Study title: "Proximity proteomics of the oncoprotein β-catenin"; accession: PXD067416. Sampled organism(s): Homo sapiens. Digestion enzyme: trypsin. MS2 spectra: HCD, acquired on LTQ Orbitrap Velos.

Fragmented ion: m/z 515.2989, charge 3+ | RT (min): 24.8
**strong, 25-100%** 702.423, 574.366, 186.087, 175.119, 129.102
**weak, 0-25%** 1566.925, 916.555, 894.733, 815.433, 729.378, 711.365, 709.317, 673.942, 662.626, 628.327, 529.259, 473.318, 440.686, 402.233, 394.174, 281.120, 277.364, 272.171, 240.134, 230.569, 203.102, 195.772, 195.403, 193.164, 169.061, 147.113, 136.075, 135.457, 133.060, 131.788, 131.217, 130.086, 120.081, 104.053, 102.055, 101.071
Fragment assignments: y1 175.12 | y4 473.32 | y5 574.37 | y6 702.42 | y8 916.56 | b5 529.26 | b6 628.33 | b7 729.38 | b7-H2O 711.37 | immonium Q 101.07 | immonium E 102.06
Potential peptides:
1) KAAEEVTLQTGIKR	99%
Monoisotopic mass: 1542.8730 Da; Error: +1.2 ppm; Bonds covered: 7 of 13; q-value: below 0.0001; From protein: Methionine synthase (MTR, Q99707); Protein positions: 127-140; Protein's organism: Homo sapiens; Measured neutral mass: 1542.875 Da; Order taken from the database: K1-E5, G11-K13